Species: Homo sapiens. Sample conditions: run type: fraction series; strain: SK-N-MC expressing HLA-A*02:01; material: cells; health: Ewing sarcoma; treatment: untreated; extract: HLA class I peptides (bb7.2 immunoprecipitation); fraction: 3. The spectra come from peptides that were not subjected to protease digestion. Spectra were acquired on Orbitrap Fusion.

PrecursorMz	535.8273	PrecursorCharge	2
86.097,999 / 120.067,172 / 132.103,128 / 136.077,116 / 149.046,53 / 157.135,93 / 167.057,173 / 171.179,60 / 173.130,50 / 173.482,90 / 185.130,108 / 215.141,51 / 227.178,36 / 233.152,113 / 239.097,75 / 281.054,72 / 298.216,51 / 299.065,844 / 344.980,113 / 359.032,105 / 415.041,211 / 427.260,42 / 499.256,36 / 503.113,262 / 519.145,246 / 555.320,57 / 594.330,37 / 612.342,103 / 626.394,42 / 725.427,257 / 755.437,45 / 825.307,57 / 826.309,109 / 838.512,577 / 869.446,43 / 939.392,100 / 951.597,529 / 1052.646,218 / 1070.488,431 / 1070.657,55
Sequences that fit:
1. ALIEGAGILLT	firm
PTMs: none
Share of listed intensity explained: 48%
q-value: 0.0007
From protein: Mitochondrial import inner membrane translocase subunit Tim17-A (TIMM17A, Q99595)
Observed mass: 1069.640 Da
Residues whose order the peaks leave open: A1-L2, G5-A6
Labelled peaks:
imm. L/I	86.097
y(1)	120.067
a(2)	157.135
b(2)	185.130
y(2)-H2O	215.141
internal LI	227.178
y(2)	233.152
b(3)	298.216
b(4)	427.260
b(6)	555.320
b(7)-H2O	594.330
b(7)	612.342
y(7)-H2O	626.394
b(8)	725.427
y(8)-H2O	755.437
b(9)	838.512
b(10)	951.597
p	1070.657